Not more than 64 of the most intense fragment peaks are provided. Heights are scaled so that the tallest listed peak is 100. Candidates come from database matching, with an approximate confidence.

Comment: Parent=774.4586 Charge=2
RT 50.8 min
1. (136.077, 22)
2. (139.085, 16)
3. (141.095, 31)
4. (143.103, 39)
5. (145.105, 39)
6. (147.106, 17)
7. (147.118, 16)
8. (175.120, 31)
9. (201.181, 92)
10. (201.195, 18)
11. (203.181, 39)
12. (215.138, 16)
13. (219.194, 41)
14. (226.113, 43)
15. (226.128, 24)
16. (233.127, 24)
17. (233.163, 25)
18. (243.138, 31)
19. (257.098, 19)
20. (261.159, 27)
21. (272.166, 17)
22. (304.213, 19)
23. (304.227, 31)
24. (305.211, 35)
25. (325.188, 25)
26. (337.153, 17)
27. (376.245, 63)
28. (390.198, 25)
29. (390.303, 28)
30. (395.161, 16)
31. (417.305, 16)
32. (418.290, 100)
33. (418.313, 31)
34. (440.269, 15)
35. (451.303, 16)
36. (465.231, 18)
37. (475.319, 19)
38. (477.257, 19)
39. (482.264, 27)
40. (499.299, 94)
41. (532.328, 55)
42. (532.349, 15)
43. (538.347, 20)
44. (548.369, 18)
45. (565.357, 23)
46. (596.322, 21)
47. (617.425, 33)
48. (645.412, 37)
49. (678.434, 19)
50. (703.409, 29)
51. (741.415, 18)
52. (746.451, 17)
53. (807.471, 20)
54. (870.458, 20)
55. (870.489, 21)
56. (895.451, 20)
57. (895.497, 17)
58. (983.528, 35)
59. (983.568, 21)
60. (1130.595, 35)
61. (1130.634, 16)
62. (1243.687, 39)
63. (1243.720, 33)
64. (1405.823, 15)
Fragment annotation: y1 +R 175.120; y4 +PQV 499.299; y6 +LE 741.415; y7 +E 870.458; y8 +L 983.568; y9 +F 1130.634; b1 +(+304.21)-L 418.290; b2 +F 565.357; b3 +L 678.434; y4-NH3 482.264; a1 390.303; int. FLE 390.198; intact tag 305.211
Rank 1: (+304.21)-LFLELEPQVR (0.99)
Calculated monoisotopic mass: 1546.9026 Da; Explained intensity: 25%; Bond coverage: 6 of 9; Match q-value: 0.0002; Source protein: COP9 signalosome complex subunit 1 (Gps1, P97834)

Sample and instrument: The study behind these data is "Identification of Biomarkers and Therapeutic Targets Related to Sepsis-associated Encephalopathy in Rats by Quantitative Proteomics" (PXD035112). organism=Rattus norvegicus. The study looks for brain proteins altered in sepsis-associated encephalopathy in a rat model. Rats got cecal ligation and puncture (CLP) or sham surgery, whole brains were taken 24 h later, and pooled brain lysates from both groups were compared by isobaric-labelled quantitative proteomics. The sample: strain: Sprague-Dawley; material: whole brain tissue; time: 24 h after surgery; mixed groups: cecal ligation and puncture sepsis and sham surgery. Digestion protease: trypsin. Instrument of acquisition: TripleTOF 5600.